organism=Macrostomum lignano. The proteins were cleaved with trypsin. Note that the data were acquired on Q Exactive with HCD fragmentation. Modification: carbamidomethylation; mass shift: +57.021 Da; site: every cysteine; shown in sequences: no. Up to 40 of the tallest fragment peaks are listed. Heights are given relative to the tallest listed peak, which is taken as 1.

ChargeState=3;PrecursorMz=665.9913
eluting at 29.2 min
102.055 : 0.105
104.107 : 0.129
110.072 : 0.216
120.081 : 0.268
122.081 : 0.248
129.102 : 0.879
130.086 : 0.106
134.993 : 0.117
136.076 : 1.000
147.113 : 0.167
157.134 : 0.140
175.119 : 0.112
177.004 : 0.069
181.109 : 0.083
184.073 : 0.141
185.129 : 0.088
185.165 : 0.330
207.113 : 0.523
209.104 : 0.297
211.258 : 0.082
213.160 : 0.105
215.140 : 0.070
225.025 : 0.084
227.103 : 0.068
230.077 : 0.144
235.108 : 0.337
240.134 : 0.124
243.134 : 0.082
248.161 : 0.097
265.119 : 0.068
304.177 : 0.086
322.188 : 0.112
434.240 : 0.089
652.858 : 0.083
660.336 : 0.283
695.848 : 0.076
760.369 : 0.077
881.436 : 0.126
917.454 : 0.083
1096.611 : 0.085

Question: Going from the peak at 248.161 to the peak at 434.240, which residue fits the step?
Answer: The distance between the peaks is 186.079, which fits the residue mass of tryptophan (W), 186.079.

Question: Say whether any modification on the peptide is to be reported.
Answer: None to report.

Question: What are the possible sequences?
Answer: YALEEKEESEKPEWTK (near certain)

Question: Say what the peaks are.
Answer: y1 147.11, y2 248.16, y3 434.24, y5 660.34, y11++ 695.85, y12++ 760.37, y14++ 881.44, b2 235.11, y1-H2O 129.10, y1-NH3 130.09, a2 207.11, internal AL-CO 157.13, internal AL 185.13, internal LE-CO 215.14, internal PE 227.10, internal LE 243.13, Imm-E 102.06, Imm-Y 136.08

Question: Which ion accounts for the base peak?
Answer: The peak at m/z 136.076 comes from Imm-Y, that is, the immonium ion of tyrosine.

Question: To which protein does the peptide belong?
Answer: Troponin I (A0A1I8G0Y2), residues 377 to 392 (not unique: other genes encoding it, 4).